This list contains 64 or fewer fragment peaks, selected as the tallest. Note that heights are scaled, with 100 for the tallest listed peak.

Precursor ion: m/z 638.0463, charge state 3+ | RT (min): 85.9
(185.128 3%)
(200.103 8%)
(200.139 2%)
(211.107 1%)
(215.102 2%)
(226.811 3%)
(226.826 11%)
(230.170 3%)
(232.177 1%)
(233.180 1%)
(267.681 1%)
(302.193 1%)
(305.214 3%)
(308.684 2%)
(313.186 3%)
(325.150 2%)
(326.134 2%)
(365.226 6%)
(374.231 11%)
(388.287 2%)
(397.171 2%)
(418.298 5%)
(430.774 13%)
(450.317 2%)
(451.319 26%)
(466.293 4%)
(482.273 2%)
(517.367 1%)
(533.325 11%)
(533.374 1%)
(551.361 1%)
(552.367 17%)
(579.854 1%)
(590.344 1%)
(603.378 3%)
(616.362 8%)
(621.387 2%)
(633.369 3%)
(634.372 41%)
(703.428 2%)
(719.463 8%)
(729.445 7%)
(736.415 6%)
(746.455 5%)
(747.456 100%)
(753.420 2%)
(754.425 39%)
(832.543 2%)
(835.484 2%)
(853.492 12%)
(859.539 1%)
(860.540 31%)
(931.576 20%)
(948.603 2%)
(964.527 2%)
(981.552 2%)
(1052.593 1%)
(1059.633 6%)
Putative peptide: [+304.2071]-LDTLLAQVDSTK[+304.2071]
Match probability: 0.99
Modifications: a TMTpro tag on the N-terminus and a TMTpro tag on K12
Calculated monoisotopic mass: 1911.1174 Da
Precursor mass error: -0.2 ppm
Explained intensity: 80%
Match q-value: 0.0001
Residues the ladder does not order: D9-S10
Matched peaks: 185.128 (int LA), 200.103 (int AQ), 215.102 (int VD), 267.681 (y2-H2O^2), 305.214 (cleaved tag), 313.186 (int LAQ), 418.298 (b1), 451.319 (y1), 482.273 (y6-H2O^2), 533.325 (b2), 552.367 (y2), 616.362 (b3-H2O), 621.387 (y3-H2O), 634.372 (b3), 719.463 (a4), 729.445 (b4-H2O), 736.415 (y4-H2O), 747.456 (b4), 754.425 (y4), 832.543 (a5), 835.484 (y5-H2O), 853.492 (y5), 860.540 (b5), 931.576 (b6), 964.527 (y6-NH3), 981.552 (y6), 1052.593 (y7), 1059.633 (b7)

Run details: Proteins were cut into peptides with trypsin. Measurements were performed with Orbitrap Fusion Lumos as the instrument.